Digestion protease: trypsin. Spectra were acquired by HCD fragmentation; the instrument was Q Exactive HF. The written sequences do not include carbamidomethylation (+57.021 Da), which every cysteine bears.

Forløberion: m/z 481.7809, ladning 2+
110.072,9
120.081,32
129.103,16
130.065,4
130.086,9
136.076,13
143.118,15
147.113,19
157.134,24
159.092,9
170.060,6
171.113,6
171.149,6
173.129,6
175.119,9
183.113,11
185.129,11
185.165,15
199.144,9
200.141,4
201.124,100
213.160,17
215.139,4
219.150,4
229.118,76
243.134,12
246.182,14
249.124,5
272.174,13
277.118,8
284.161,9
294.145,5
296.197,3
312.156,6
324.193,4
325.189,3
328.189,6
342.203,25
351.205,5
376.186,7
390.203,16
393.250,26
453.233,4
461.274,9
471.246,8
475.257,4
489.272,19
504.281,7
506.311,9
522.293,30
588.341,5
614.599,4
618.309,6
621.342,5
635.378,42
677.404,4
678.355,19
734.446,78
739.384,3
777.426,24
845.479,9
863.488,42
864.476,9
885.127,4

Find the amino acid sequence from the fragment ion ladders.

Precursor at m/z 481.7809 and 2+, hence neutral mass 961.547 Da.

y-ion ladder, read starting at the C-terminus, from H2O plus a proton (19.018):
y1 147.113: +128.095 = K
y2 246.182: +99.069 = V
y3 393.250: +147.068 = F
y4 522.293: +129.043 = E
y5 635.378: +113.085 = L/I
y6 734.446: +99.068 = V
y7 863.488: +129.042 = E
Beyond the last y ion, up to the whole peptide (MH+): 99.07 = V

Reading from the N-terminal end, the b series starts at a proton (1.007):
b2 229.118: +228.111 = a gap (could be D + L/I, or E + V, or M + P, in either order)
b3 328.189: +99.071 = V

VEVIEFVK matches; calculated mass 961.548 Da. Note that the steps do not separate L from I.

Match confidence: 0.99
Fragment assignments:
120.081,Imm-F
129.103,y_1-H2O
130.086,y_1-NH3
147.113,y_1
185.165,internal VI-CO
201.124,a_2
213.160,internal VI
215.139,internal IE-CO
229.118,b_2
243.134,internal IE
246.182,y_2
249.124,internal EF-CO
277.118,internal EF
324.193,internal EVI-H2O
328.189,b_3
342.203,internal EVI
376.186,internal EFV
390.203,internal IEF
393.250,y_3
471.246,internal EVIE
489.272,internal VIEF
504.281,y_4-H2O
522.293,y_4
635.378,y_5
734.446,y_6
845.479,y_7-H2O
863.488,y_7